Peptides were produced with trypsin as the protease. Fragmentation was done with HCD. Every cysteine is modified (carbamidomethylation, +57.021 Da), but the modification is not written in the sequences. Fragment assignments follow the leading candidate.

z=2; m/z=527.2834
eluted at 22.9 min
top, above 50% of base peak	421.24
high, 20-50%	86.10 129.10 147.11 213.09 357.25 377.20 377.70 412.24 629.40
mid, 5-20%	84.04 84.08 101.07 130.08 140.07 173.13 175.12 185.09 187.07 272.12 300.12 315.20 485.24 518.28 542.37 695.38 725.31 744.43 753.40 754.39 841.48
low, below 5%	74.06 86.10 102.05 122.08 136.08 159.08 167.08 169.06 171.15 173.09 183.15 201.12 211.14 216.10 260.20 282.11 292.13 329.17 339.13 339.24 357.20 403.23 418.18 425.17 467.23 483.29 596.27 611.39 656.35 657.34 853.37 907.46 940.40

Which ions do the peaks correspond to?
147.11 y1 +K, 260.20 y2 +L, 357.25 y3 +P, 542.37 y5 +GK, 629.40 y6 +S, 315.20 y6^2, 744.43 y7 +D, 841.48 y8 +P, 421.24 y8^2, 213.09 b2 +(pyro)-QT, 425.17 b4 +PD, 907.46 b9, 129.10 y1-H2O, 130.08 y1-NH3, 339.24 y3-H2O, 611.39 y6-H2O, 412.24 y8-H2O^2, 292.13 b3-H2O, 84.04 a1, 185.09 a2, 518.28 prec-H2O^2, 183.15 internal PL-CO, 211.14 internal PL, 282.11 internal PDS-H2O, 300.12 internal PDS, 485.24 internal PDSGK, 74.06 T immonium, 84.08 K-NH3 immonium, 86.10 L/I immonium, 101.07 Q immonium

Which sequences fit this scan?
(pyro)-QTPDSGKPLK
ID confidence: 0.99